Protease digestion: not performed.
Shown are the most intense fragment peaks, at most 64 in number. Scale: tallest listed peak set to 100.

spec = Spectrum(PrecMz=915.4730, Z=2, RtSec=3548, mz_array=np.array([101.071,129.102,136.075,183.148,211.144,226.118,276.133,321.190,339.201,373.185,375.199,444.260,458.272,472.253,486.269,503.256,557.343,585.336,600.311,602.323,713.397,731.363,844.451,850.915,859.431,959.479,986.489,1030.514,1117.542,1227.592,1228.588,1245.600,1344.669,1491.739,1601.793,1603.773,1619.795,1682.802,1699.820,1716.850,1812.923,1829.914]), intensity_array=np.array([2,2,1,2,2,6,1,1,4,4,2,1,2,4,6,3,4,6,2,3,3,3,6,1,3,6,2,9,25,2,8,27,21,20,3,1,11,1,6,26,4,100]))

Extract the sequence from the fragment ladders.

Since the precursor at m/z 915.4730 has charge 2+, its neutral mass is 1828.931 Da.

y series, C-terminal end first, starting from the mass of water plus a proton (19.018):
y? 375.199: +356.181 = residues not identified by this step
y? 503.256: +128.057 = Q
y? 602.323: +99.067 = V
y? 731.363: +129.040 = E
y? 844.451: +113.088 = L/I
y? 959.479: +115.028 = D
y? 1030.514: +71.035 = A
y? 1117.542: +87.028 = S
y? 1245.600: +128.058 = Q
y? 1344.669: +99.069 = V
y? 1491.739: +147.070 = F
y? 1619.795: +128.056 = Q
y? 1716.850: +97.055 = P
From the last y ion to the whole peptide (MH+): 113.09 = L/I

b series, read from the N-terminus, starting from a proton (1.007):
b2 211.144: +210.137 = a gap that fits L/I + P (order open)
b3 339.201: +128.057 = Q
b4 486.269: +147.068 = F
b5 585.336: +99.067 = V
b6 713.397: +128.061 = Q
b? 986.489: +273.092 = a gap that fits S + W (order open)

Together the steps give LPQFVQSADLEVQ<gap 356.181>, with each open stretch written as its mass. L stands for leucine or isoleucine, which have the same mass.

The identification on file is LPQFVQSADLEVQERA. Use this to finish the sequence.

356.181: ERA, 356.181 by calculation
Peptide mass: 1828.932 Da (calculated).

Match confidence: 99%
Explained peaks: 101.071 is immonium Q; 183.148 is a2; 211.144 is b2; 226.118 is int. PQ; 276.133 is int. QF; 321.190 is b3-H2O; 339.201 is b3; 373.185 is int. PQF; 375.199 is y3; 458.272 is a4; 472.253 is int. PQFV; 486.269 is b4; 503.256 is y4; 557.343 is a5; 585.336 is b5; 600.311 is int. PQFVQ; 602.323 is y5; 713.397 is b6; 731.363 is y6; 844.451 is y7; 959.479 is y8; 986.489 is b9; 1030.514 is y9; 1117.542 is y10; 1227.592 is y11-H2O; 1228.588 is y11-NH3; 1245.600 is y11; 1344.669 is y12; 1491.739 is y13; 1601.793 is y14-H2O; 1619.795 is y14; 1699.820 is y15-NH3; 1716.850 is y15